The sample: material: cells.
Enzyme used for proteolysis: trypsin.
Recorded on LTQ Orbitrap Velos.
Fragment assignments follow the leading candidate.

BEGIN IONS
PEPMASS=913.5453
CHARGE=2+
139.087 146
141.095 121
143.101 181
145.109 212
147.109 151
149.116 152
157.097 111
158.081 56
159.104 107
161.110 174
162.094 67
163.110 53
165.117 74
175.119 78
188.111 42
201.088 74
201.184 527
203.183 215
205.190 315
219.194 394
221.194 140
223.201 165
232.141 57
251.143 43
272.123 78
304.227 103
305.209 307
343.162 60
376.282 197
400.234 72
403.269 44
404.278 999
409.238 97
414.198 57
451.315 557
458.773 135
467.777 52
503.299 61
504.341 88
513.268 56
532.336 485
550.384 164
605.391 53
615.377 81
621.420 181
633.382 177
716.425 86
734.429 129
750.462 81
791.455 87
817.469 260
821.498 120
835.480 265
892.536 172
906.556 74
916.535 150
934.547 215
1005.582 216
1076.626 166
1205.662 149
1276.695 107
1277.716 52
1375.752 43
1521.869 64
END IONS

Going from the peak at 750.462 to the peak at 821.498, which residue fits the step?
The spacing of 71.036 matches alanine (A), whose residue mass is 71.037.

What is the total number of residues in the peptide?
12 residues long.

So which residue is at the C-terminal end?
Lysine, i.e. K.

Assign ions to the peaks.
m/z 451.315: y1 +K[+304.2054]
m/z 550.384: y2 +V
m/z 621.420: y3 +A
m/z 750.462: y4 +E
m/z 821.498: y5 +A
m/z 892.536: y6 +A
m/z 404.278: b1 +[+304.2054]-V
m/z 532.336: b2 +Q
m/z 633.382: b3 +T
m/z 734.429: b4 +T
m/z 835.480: b5 +T
m/z 934.547: b6 +V
m/z 1005.582: b7 +A
m/z 1076.626: b8 +A
m/z 1205.662: b9 +E
m/z 1276.695: b10 +A
m/z 1277.716: y10-NH3
m/z 615.377: b3-H2O
m/z 716.425: b4-H2O
m/z 817.469: b5-H2O
m/z 916.535: b6-H2O
m/z 376.282: a1
m/z 504.341: a2
m/z 605.391: a3
m/z 906.556: a6
m/z 272.123: int(AAE)
m/z 343.162: int(AAEA)
m/z 305.209: intact tag

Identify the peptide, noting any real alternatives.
{"[+304.2054]-VQTTTVAAEAVK[+304.2054]": "99%"}

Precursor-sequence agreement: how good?
Taking 913.5458 as the calculated m/z, the error equals -0.5 ppm.

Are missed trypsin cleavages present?
Count: 0.